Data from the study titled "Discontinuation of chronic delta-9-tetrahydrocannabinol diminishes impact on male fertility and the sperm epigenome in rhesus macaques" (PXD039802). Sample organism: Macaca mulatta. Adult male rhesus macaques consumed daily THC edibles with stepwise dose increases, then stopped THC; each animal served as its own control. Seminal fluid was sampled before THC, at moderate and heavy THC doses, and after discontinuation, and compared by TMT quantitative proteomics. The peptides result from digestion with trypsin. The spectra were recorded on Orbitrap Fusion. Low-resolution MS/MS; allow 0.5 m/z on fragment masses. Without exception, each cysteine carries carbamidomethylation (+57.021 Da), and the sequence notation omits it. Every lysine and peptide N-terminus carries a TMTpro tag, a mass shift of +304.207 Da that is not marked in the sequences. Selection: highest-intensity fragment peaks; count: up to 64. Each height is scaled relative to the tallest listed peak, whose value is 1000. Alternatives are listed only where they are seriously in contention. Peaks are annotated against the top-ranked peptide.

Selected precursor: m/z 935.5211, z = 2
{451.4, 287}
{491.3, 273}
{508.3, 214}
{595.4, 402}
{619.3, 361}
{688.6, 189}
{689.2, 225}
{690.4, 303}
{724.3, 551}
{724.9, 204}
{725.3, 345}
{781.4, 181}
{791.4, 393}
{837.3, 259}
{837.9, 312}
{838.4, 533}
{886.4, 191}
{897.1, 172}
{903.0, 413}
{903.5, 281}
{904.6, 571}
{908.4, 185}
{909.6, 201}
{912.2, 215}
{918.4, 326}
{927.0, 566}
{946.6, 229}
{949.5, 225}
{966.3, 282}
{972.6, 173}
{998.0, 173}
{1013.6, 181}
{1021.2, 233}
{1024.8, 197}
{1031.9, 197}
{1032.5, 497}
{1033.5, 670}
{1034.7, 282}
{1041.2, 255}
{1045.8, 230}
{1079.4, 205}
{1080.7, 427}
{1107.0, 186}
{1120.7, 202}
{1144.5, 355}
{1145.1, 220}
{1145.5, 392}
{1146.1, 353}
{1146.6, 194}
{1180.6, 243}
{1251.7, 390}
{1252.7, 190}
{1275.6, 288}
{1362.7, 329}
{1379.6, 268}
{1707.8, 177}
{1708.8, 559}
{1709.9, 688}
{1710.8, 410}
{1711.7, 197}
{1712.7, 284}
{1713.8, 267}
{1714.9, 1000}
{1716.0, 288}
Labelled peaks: 451.4 is y1; 491.3 is b1; 508.3 is y2; 595.4 is y3; 619.3 is b2; 690.4 is b3; 724.3 is y4; 791.4 is b4; 838.4 is y5; 886.4 is b5-H2O; 904.6 is b5; 927.0 is precursor-H2O^2; 949.5 is y6-NH3; 1032.5 is b6; 1146.6 is b7; 1180.6 is y8; 1251.7 is y9; 1252.7 is y9 isotope; 1275.6 is b8; 1362.7 is b9; 1379.6 is y10
Candidate: WQATLQNESGK
Chance of being right: 99%
Share of listed intensity explained: 36%
Bond coverage: 10 of 10
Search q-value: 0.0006
Stretches of unproven order: none